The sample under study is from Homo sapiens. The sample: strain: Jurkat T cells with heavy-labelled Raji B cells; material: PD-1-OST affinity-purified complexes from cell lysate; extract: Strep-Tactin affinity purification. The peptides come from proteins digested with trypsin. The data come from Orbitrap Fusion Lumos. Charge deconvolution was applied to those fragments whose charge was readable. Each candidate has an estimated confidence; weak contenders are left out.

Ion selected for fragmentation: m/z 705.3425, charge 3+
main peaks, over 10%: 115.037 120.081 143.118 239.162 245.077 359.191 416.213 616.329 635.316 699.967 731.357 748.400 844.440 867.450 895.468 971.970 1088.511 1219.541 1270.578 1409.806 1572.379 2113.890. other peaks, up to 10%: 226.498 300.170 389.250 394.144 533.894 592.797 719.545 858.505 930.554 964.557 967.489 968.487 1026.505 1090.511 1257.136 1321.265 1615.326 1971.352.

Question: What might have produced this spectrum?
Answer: EHAPSIIFMDEIDSIGSSR[+10.0083] (confidence 98%)

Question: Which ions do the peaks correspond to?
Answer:
359.191 → y3
416.213 → y4
616.329 → y6
731.357 → y7
844.440 → y8
1088.511 → y10
1219.541 → y11
635.316 → b6
748.400 → b7
895.468 → b8
1026.505 → b9
1270.578 → b11
245.077 → int DE
394.144 → int FMD
120.081 → immonium F